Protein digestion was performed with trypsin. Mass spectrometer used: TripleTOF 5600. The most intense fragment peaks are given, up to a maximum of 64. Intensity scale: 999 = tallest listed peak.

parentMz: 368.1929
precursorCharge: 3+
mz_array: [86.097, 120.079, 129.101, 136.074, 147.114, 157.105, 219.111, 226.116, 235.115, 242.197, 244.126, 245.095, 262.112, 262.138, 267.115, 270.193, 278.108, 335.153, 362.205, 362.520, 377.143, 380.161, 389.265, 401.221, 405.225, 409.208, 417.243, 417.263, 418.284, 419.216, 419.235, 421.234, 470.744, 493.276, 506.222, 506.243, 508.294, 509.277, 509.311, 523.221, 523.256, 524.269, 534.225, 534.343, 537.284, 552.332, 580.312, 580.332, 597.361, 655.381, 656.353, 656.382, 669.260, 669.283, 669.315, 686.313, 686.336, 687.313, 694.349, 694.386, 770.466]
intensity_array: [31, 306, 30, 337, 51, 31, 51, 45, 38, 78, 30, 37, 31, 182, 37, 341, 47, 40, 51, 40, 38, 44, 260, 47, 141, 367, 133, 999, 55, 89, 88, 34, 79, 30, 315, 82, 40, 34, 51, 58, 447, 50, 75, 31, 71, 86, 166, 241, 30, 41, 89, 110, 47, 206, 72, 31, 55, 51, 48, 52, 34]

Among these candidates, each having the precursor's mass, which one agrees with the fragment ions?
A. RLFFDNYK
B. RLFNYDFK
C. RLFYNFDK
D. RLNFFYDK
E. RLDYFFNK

C (RLFYNFDK). Matched b and y ions per candidate: 4 for A, 5 for B, 8 for C, 3 for D and 2 for E.

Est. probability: 99%
What each peak is:
86.097: L/I immonium
120.079: F immonium
136.074: Y immonium
147.114: y1
242.197: a2
244.126: y2-18
262.138: y2
270.193: b2
335.153: y5-17^2
362.520: precursor-17^3
389.265: a3
409.208: y3
417.263: b3
506.222: y4-17
523.256: y4
552.332: a4
580.332: b4
669.283: y5-17
686.313: y5